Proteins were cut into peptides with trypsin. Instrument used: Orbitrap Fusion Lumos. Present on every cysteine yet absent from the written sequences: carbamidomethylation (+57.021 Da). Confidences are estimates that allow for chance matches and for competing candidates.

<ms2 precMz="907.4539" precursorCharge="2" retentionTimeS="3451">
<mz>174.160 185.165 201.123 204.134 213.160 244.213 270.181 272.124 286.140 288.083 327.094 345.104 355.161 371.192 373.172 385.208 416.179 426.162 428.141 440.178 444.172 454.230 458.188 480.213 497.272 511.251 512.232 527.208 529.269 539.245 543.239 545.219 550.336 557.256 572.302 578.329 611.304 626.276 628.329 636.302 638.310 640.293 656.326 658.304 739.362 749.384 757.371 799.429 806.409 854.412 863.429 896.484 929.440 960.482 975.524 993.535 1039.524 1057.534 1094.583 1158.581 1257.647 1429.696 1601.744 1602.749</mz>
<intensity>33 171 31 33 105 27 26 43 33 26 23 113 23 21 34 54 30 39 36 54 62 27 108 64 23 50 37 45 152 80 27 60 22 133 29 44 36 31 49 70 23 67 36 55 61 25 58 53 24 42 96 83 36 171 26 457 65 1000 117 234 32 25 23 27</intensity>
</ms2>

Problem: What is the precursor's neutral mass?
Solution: 1812.893 Da; that is (m/z − 1.00728) times 2.

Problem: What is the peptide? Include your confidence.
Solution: VLGDGDVTPPGGLGVM(ox)EGK (99%)

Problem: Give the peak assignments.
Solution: 1057.53 = y11; 993.54 = y11-CH4SO; 1158.58 = y12; 185.17 = a2; 960.48 = y10; 529.27 = y11(2+); 557.26 = b6; 1094.58 = y12-CH4SO; 345.10 = internal GDGD; 213.16 = b2; 863.43 = y9; 896.48 = y10-CH4SO; 539.25 = b6-H2O; 636.30 = y6; 1039.52 = y11-H2O; 480.21 = y4; 739.36 = b8-H2O; 757.37 = b8; 385.21 = b4; 799.43 = y9-CH4SO; 628.33 = a7; 272.12 = internal GDV; 656.33 = b7; 373.17 = internal GDVT; 286.14 = internal LGD; 204.13 = y2; 1257.65 = y13; 201.12 = internal VT; 572.30 = y6-CH4SO; 1602.75 = y17 iso1; 270.18 = b3; 288.08 = internal DGD; 749.38 = y7; 1429.70 = y15; 806.41 = y8; 638.31 = b7-H2O; 1601.74 = y17; 497.27 = y11-CH4SO(2+)

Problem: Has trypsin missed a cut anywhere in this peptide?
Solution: There are none.

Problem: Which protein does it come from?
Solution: Malic enzyme, putative (EHI_044970, A0A8U0WNY6), residues 102 to 120; it is shared, with other genes numbering 1.